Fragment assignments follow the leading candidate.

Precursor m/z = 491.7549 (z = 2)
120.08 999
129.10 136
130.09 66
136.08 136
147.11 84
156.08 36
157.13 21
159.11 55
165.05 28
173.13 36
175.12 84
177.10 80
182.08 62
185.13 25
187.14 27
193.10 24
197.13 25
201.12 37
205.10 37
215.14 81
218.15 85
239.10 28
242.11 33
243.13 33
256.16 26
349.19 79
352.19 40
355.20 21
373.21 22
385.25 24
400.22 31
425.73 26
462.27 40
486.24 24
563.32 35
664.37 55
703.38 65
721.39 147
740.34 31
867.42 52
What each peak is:
147.11,y1+ +K
218.15,y2+ +A
349.19,y3+ +M
462.27,y4+ +L
563.32,y5+ +T
664.37,y6+ +T
721.39,y7+ +G
129.10,y1-H2O+
130.09,y1-NH3+
201.12,y2-NH3+
703.38,y7-H2O+
352.19,y7-H2O++
425.73,y8-H2O++
177.10,internal GF-CO
187.14,internal TL-CO
197.13,internal TL-H2O
205.10,internal GF
215.14,internal TL
373.21,internal GTTL
120.08,Imm-F
Peptide call: GGFGTTLMAK
Estimated probability: 99%
Formula: C43H71N11O13S | Calculated monoisotopic mass: 981.4954 Da | Matched intensity: 73% | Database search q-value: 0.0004 | Taxon: Mus musculus | Observed mass: 981.495 Da

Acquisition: Organism of origin: Mus musculus. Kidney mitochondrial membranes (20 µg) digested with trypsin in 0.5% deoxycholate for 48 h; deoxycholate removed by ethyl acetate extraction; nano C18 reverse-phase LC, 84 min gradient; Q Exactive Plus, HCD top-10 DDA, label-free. The protease here was trypsin. Peptide fragmentation: HCD.